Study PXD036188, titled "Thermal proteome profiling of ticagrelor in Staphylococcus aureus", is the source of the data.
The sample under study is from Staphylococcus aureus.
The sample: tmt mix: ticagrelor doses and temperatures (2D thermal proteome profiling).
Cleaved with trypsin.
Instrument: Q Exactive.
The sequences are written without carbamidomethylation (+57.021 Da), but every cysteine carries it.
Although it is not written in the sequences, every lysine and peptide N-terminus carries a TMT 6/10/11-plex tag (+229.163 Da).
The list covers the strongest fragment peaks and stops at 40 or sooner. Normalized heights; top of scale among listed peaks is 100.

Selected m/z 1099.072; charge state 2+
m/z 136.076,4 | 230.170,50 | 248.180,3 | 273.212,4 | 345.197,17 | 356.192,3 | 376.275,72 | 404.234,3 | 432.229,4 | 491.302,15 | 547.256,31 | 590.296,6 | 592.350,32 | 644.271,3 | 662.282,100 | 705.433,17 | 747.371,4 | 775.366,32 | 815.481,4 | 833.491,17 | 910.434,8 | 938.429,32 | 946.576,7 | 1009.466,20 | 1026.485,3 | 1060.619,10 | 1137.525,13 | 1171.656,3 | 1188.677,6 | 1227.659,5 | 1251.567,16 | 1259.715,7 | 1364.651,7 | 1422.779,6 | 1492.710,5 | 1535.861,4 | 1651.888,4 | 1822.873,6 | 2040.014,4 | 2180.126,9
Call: DSDDIYAQNIQITDK [very high, 99%]
Mods: only the fixed ones
Monoisotopic mass: 2196.1316 Da
Bond coverage: 14 of 14
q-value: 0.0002
Measured neutral mass: 2196.129 Da
Stretches of unproven order: none
Assignments: 376.275 -> y1; 491.302 -> y2; 592.350 -> y3; 705.433 -> y4; 833.491 -> y5; 946.576 -> y6; 1060.619 -> y7; 1188.677 -> y8; 1259.715 -> y9; 1422.779 -> y10; 1535.861 -> y11; 345.197 -> b1; 432.229 -> b2; 547.256 -> b3; 662.282 -> b4; 775.366 -> b5; 938.429 -> b6; 1009.466 -> b7; 1137.525 -> b8; 1251.567 -> b9; 1364.651 -> b10; 1492.710 -> b11; 815.481 -> y5-H2O; 1171.656 -> y8-NH3; 644.271 -> b4-H2O; 404.234 -> a2; 747.371 -> a5; 910.434 -> a6; 356.192 -> int(QNI); 136.076 -> imm Y; 230.170 -> tag ion